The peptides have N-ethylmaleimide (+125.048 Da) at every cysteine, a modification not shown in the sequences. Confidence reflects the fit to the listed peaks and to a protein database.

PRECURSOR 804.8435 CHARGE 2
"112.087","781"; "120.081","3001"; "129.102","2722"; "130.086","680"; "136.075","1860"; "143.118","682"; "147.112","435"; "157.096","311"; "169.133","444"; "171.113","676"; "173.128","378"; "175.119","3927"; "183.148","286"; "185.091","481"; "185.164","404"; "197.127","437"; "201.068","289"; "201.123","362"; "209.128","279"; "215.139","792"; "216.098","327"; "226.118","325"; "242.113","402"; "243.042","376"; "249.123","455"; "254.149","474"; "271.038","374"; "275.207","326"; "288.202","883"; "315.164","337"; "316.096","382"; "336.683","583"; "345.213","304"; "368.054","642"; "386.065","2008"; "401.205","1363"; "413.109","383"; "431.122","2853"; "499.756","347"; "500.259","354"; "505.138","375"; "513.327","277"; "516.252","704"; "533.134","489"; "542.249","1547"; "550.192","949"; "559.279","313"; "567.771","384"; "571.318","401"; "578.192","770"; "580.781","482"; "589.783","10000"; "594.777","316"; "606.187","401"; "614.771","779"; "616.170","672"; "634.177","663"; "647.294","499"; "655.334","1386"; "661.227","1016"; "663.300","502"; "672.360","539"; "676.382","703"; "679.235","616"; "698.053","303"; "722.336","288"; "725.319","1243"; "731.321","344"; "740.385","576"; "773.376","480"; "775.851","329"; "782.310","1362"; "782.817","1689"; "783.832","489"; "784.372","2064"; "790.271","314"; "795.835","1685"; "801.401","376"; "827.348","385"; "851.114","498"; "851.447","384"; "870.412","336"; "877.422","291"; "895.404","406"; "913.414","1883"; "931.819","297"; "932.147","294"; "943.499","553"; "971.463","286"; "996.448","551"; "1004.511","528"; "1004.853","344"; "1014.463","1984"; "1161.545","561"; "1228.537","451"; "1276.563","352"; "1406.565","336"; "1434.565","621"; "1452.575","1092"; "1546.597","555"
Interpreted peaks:
175.119	y1
559.279	y3
672.360	y4
801.401	y5
401.205	y5(2+)
516.252	y7(2+)
589.783	y8(2+)
647.294	y9(2+)
316.096	b2
431.122	b3
578.192	b4
679.235	b5
1434.565	b10
542.249	y3-NH3
655.334	y4-NH3
784.372	y5-NH3
913.414	y6-NH3
1014.463	y7-NH3
580.781	y8-H2O(2+)
1276.563	y9-NH3
413.109	b3-H2O
661.227	b5-H2O
790.271	b6-H2O
201.068	a1
550.192	a4
1406.565	a10
795.835	prec-H2O(2+)
249.123	internal FT
112.087	R-NH3 immonium
120.081	F immonium
Best match: CSDFTEEICRR
Reliability: high
Next best: none in contention
Formula: C66H101N19O24S2; Mass error: +1.0 ppm; Matched intensity: 51%; Backbone bonds with an ion: 8 of 10; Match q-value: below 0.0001; Stretches of unproven order: C1-S2, C9-R10

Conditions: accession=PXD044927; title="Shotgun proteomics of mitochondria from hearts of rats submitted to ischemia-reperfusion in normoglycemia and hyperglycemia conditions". Origin (species): Rattus norvegicus. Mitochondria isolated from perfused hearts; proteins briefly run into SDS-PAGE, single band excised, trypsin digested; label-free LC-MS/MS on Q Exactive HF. Digestion: trypsin. Mass spectrometer used: Q Exactive HF.